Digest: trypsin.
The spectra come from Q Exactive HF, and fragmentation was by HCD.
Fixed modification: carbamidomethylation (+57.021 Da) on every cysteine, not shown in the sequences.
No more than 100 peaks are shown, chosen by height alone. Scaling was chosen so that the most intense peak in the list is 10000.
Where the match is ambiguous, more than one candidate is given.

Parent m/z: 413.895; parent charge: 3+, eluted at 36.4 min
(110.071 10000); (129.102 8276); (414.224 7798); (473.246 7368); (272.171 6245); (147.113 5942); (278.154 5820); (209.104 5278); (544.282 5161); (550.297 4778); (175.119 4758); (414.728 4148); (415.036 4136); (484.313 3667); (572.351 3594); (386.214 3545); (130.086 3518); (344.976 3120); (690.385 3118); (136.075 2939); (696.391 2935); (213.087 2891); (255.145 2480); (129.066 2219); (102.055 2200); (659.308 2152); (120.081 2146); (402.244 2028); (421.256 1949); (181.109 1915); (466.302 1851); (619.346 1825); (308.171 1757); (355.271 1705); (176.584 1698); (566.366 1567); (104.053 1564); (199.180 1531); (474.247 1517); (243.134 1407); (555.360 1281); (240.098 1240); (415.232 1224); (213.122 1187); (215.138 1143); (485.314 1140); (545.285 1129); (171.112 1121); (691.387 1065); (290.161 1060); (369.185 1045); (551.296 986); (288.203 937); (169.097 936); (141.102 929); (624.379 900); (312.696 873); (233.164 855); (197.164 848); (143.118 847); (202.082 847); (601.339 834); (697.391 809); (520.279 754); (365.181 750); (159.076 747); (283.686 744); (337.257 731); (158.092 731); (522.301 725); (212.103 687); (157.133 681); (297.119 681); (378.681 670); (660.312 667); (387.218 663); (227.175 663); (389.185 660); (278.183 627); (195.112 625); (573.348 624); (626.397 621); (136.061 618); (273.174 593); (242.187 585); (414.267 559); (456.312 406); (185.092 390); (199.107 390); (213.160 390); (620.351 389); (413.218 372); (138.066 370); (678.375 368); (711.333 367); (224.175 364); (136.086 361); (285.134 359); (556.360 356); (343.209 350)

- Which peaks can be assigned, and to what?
  175.119 y1 +R, 272.171 y2 +P, 386.214 y3 +N, 473.246 y4 +S, 544.282 y5 +A, 659.308 y6 +D, 378.681 y7^2 +P, 242.187 b2 +KL, 355.271 b3 +I, 484.313 b4 +E, 696.391 b6 +PD, 158.092 y1-17, 255.145 y2-17, 369.185 y3-17, 224.175 b2-18, 337.257 b3-18, 466.302 b4-18, 678.375 b6-18, 102.055 immonium E, 273.174 y2 iso1, 387.218 y3 iso1, 474.247 y4 iso1, 485.314 b4 iso1, 545.285 y5 iso1, 660.312 y6 iso1, 697.391 b6 iso1

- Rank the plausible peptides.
  * KLIEPDASNPR [secure, 99%]

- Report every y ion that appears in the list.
  y1, y2, y3, y4, y5, y6 and y7.

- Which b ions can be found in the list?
  b2, b3, b4 and b6.

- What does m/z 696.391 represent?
  The signal at m/z 696.391 is annotated b6: the first 6 residues (KLIEPD), charge 1+.

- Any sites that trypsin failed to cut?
  Count: 1. Location: after K1.